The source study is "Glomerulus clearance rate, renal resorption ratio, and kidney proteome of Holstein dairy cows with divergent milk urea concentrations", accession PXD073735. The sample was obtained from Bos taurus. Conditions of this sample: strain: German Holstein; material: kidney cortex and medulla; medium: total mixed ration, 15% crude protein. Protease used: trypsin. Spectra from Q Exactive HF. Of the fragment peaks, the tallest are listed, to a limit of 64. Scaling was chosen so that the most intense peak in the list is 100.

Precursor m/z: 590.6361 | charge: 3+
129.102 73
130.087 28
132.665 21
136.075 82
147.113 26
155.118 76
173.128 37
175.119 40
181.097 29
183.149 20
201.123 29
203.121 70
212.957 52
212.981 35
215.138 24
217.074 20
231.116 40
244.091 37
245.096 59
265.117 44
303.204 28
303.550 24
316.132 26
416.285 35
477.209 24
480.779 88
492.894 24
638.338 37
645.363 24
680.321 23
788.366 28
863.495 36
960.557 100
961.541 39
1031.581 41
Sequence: VMYTPM(+15.99)APGNYLIGVK
Assignment confidence: 0.99
Modifications: oxidation on M6
Molecular formula: C81H128N18O22S2
Precursor mass error: -1.5 ppm
Share of listed intensity explained: 59%
Backbone bonds with an ion: 8 of 15
Protein's organism: Bos taurus
Residues whose order the peaks leave open: V1-M2, Y3-T4, P5-M6, G9-L12, G14-V15
Fragment assignments: 147.113 y1; 303.204 y3; 416.285 y4; 863.495 y8; 960.557 y9; 480.779 y9++; 1031.581 y10; 638.338 y12++; 231.116 b2; 129.102 y1-H2O; 130.087 y1-NH3; 477.209 b4-H2O; 203.121 a2; 245.096 int(PM(+15.99)); 265.117 int(YT); 316.132 int(PM(+15.99)A); 136.075 imm Y